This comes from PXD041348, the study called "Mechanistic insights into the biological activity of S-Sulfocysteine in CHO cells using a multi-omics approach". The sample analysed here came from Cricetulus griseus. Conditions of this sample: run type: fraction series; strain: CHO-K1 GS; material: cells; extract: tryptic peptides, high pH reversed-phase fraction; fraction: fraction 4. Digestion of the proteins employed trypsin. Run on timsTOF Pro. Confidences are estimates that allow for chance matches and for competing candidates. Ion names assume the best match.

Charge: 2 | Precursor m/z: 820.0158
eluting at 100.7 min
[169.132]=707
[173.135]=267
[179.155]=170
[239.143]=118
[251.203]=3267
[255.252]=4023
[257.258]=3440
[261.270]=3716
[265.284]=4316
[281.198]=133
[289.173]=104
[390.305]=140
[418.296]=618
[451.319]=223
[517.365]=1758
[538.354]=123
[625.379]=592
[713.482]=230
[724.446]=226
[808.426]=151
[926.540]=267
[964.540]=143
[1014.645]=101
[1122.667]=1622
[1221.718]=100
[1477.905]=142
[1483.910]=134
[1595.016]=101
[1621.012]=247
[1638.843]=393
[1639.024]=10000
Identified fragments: {"451.319": "y(1) +K[TMTpro]", "538.354": "y(2) +S", "625.379": "y(3) +S", "724.446": "y(4) +V", "926.540": "y(6) +TT", "1122.667": "y(8) +PV", "1221.718": "y(9) +V", "418.296": "b(1) +[TMTpro]-L", "517.365": "b(2) +V", "713.482": "b(4) +PV", "1014.645": "b(7) +TTV", "390.305": "a(1)", "1639.024": "precursor"}
Proposed sequence: [TMTpro]-LVPVTTVSSK[TMTpro]
P(correct): 99%
Formula: C62[13C]14H133N13[15N]4O21
Backbone bonds with an ion: 7 of 9
Order not shown by the fragments: P3-V4